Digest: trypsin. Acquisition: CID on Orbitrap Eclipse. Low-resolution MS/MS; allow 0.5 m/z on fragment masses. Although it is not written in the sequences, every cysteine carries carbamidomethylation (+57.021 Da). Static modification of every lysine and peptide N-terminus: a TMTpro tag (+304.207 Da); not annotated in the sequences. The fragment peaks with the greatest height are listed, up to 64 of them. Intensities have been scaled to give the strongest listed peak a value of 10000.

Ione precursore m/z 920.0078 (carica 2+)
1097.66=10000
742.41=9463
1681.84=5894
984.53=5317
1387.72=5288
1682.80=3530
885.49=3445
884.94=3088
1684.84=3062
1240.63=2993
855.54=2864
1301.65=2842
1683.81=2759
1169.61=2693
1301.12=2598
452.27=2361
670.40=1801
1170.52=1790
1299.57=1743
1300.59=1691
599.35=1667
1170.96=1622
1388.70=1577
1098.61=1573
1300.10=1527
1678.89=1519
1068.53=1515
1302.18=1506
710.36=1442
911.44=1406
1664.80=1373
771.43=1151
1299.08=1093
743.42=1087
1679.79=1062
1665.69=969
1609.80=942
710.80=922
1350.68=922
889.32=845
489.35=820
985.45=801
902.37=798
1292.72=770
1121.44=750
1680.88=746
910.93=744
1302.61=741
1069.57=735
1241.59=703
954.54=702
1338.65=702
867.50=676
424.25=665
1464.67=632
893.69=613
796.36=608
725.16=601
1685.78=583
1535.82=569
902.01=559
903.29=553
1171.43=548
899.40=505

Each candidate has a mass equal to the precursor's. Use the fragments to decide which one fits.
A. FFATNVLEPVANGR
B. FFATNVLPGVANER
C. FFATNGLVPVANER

Chosen: B (FFATNVLPGVANER).

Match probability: 0.99
Fragment assignments:
* 489.35 = y4
* 742.41 = y7
* 855.54 = y8
* 954.54 = y9
* 1068.53 = y10
* 1169.61 = y11
* 1240.63 = y12
* 1387.72 = y13
* 452.27 = b1
* 599.35 = b2
* 670.40 = b3
* 771.43 = b4
* 885.49 = b5
* 984.53 = b6
* 1097.66 = b7
* 1350.68 = b10
* 1535.82 = b12
* 1664.80 = b13
* 867.50 = b5-H2O
* 424.25 = a1
* 910.93 = p-H2O++
* 985.45 = b6 isotope
* 1069.57 = y10 isotope
* 1098.61 = b7 isotope
* 1170.52 = y11 isotope
* 1241.59 = y12 isotope
* 1388.70 = y13 isotope
* 1665.69 = b13 isotope